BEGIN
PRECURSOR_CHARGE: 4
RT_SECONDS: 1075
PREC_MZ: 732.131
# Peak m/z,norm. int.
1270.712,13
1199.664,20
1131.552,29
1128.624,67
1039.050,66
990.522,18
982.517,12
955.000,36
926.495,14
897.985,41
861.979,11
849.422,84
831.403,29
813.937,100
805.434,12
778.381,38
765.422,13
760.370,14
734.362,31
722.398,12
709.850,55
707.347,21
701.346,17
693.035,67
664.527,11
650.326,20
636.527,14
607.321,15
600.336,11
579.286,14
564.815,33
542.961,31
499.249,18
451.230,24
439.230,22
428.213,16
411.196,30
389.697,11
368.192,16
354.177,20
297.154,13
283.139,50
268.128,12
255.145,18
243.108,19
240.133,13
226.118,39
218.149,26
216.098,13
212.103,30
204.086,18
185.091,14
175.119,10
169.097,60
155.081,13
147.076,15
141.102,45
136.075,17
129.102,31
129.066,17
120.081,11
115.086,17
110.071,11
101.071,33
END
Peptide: GAGGPAPAAGAAPAGGPAPSTAAAPAEEKKVEAK
ID confidence: 99%
Formula: C126H205N37O43
Calculated mass: 2924.4992 Da
Backbone bonds with an ion: 18 of 33
Protein: Large ribosomal subunit protein P1 (RPLP1, P05386)
Organism: Homo sapiens
Neutral mass: 2924.495 Da
Residues whose order the peaks leave open: G1-A2, P5-A6, P7-A8, P17-A18, S20-A22, P25-E32, A33-K34
Matched peaks: y2 = 218.149 | y10 = 1128.624 | y10 2+ = 564.815 | y11 = 1199.664 | y11 2+ = 600.336 | y12 = 1270.712 | y15 2+ = 765.422 | y16 2+ = 813.937 | y16 3+ = 542.961 | y18 2+ = 897.985 | y19 2+ = 926.495 | y20 2+ = 955.000 | y21 2+ = 990.522 | y22 2+ = 1039.050 | y22 3+ = 693.035 | b2 = 129.066 | b4 = 243.108 | b6 = 411.196 | b8 = 579.286 | b9 = 650.326 | b10 = 707.347 | b11 = 778.381 | b12 = 849.422 | b16 = 1131.552 | y1-H2O = 129.102 | y16-NH3 2+ = 805.434 | b11-H2O = 760.370 | b12-H2O = 831.403 | a2 = 101.071 | internal-PA-CO = 141.102 | internal-GP = 155.081 | internal-PA = 169.097 | internal-PS = 185.091 | internal-GGP = 212.103 | internal-GPA = 226.118 | internal-APA = 240.133 | internal-AGGP = 283.139 | internal-PAAG = 297.154 | internal-PAAGA = 368.192 | internal-PSTAA = 428.213 | internal-PAAGAA = 439.230 | internal-PAGGPA = 451.230 | internal-PSTAAA = 499.249

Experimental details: The sample derives from Homo sapiens. Fragmented using HCD.